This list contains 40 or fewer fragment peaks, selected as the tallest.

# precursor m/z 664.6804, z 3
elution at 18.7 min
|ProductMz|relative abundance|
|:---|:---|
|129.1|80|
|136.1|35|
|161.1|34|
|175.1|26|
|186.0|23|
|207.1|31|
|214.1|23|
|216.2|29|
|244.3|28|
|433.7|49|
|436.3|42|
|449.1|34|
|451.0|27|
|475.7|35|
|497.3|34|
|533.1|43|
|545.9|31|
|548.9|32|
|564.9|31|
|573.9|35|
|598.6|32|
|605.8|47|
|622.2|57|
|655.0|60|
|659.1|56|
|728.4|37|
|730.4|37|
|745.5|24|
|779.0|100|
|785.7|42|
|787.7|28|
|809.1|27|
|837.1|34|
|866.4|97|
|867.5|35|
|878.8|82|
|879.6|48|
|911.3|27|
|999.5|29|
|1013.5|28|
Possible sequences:
1. KGSYPPPPSSKPFPTNYK (highly likely)
Formula: C94H138N22O26
Monoisotopic mass: 1991.0153 Da
Explained intensity: 35%
Bond coverage: 6 of 17
Protein: Galactocerebrosidase (Galc, P54818)
Position in protein: 474-491
Taxon: Mus musculus
Stretches of unproven order: K1-G2, S3-Y4, P6-S9, S10-K11, P12-F13, P14-K18
Fragment assignments: y5 (622.2) | y7 (866.4) | y13 2+ (730.4) | y14 2+ (779.0) | b2 (186.0) | b4 (436.3) | b5 (533.1) | b9 (911.3) | y1-H2O (129.1) | immonium Y (136.1) | y7 iso1 (867.5)

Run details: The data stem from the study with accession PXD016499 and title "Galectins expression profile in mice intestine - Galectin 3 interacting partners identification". Sample species: Mus musculus. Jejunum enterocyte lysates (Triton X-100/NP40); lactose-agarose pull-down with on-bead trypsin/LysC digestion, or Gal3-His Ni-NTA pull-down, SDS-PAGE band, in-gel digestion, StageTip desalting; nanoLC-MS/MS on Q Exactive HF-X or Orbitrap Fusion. Experimental condition: strain: C57BL/6; material: jejunum enterocytes. For digestion, trypsin was used. Precursors were fragmented using HCD. Fragment masses are of low resolution, good to about 0.5 m/z.